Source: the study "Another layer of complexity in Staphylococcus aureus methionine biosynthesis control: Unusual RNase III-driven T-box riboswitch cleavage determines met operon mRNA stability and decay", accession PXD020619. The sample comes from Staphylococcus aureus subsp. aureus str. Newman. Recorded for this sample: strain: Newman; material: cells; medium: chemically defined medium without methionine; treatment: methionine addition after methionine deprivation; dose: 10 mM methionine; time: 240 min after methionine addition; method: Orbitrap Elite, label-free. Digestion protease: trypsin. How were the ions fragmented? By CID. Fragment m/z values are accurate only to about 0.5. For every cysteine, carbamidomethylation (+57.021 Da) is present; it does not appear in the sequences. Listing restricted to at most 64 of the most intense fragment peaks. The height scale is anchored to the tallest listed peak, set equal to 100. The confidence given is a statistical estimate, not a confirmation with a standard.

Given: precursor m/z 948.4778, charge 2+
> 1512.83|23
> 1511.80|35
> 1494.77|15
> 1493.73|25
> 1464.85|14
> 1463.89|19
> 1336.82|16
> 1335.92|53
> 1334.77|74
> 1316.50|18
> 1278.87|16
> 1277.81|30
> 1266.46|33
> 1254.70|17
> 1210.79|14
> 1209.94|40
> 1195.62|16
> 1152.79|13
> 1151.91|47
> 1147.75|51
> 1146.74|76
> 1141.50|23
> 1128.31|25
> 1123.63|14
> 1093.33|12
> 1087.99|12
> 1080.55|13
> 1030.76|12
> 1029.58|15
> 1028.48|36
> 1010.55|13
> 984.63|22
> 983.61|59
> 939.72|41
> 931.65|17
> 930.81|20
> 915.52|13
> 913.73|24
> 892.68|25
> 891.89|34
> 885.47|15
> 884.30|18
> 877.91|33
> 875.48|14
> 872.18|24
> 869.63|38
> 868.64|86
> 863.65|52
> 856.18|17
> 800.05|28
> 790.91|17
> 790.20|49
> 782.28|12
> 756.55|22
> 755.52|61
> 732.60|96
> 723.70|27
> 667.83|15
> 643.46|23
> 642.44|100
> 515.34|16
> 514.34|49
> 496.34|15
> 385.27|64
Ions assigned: 385.27 is y(3); 514.34 is y(4); 642.44 is y(5); 755.52 is y(6); 868.64 is y(7); 983.61 is y(8); 1146.74 is y(9); 1277.81 is y(10); 1334.77 is y(11); 667.83 is y(11)++; 1463.89 is y(12); 732.60 is y(12)++; 790.20 is y(13)++; 863.65 is y(14)++; 891.89 is y(15)++; 1028.48 is b(9); 1141.50 is b(10); 1254.70 is b(11); 1511.80 is b(13); 496.34 is y(4)-H2O; 1123.63 is b(10)-H2O; 1493.73 is b(13)-H2O; 939.72 is prec-H2O++; 515.34 is y(4) isotope; 643.46 is y(5) isotope; 756.55 is y(6) isotope; 869.63 is y(7) isotope; 984.63 is y(8) isotope; 1029.58 is b(9) isotope; 1147.75 is y(9) isotope; 1278.87 is y(10) isotope; 1335.92 is y(11) isotope; 1464.85 is y(12) isotope; 1512.83 is b(13) isotope
Possible sequences: {"LGFDEGMYDLIKEPLR": 0.90}
Theoretical neutral mass: 1894.9499 Da
Intensity explained: 69%
Cleavages seen: 13 of 15
Precursor neutral mass: 1894.941 Da